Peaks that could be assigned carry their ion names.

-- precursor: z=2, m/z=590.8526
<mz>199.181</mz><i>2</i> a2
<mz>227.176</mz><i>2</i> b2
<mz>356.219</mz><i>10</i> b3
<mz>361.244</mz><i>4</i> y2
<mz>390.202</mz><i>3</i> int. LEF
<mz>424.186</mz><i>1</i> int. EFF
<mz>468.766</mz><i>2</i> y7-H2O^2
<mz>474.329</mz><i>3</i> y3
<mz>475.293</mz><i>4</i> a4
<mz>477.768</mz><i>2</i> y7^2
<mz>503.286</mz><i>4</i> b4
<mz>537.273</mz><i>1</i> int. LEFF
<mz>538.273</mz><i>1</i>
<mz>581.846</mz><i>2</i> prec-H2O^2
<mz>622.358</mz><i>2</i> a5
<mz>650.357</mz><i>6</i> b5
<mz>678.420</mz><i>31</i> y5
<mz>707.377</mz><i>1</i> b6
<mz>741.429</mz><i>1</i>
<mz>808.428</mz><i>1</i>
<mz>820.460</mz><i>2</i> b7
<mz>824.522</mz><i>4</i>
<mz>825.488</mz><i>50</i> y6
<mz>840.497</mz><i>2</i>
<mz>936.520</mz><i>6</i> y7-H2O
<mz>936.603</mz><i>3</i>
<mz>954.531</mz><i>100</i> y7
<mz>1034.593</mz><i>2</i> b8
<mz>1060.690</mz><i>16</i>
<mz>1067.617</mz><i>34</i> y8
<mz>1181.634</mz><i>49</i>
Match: ILEFFGLK[hydroxyisobutyryl]K, 0.90
Modifications: hydroxyisobutyrylation on K8
Theoretical neutral mass: 1179.6903 Da
Mass error: +0.3 ppm
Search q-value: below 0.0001
Taxon: Mus musculus
Order taken from the database: none

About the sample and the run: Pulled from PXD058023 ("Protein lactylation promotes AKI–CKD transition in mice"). Sample: Mus musculus. Sample conditions: material: kidney. Proteolytic enzyme: trypsin. Spectra from timsTOF Pro. The peak lists were processed by MaxQuant, which moves fragments of known charge to their 1+ m/z.